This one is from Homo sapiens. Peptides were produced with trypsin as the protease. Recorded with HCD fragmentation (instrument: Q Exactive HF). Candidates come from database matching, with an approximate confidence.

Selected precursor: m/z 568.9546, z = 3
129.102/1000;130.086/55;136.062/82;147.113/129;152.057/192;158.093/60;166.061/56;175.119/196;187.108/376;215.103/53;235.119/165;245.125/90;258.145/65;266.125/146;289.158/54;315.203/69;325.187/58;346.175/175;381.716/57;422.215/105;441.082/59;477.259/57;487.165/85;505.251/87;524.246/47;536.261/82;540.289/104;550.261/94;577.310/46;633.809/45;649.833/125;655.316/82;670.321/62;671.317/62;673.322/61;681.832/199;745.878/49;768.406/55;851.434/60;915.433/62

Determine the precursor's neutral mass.
In daltons, 1703.842, from (m/z − 1.00728) × 3.

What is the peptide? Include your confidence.
  DVKPHNVM(ox)IDHQQK - confident, 99%

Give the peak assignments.
y1-H2O = 129.102, y1-NH3 = 130.086, y1 = 147.113, a2 = 187.108, b2 = 215.103, y2-NH3 = 258.145, b5(2+) = 289.158, a3 = 315.203, b3-H2O = 325.187, b6(2+) = 346.175, internal KPHN = 477.259, y4 = 540.289, b5 = 577.310, y11-CH4SO(2+) = 649.833, y5 = 655.316, y11-NH3(2+) = 673.322, y11(2+) = 681.832, y12(2+) = 745.878, y6 = 768.406, y7-CH4SO = 851.434, y7 = 915.433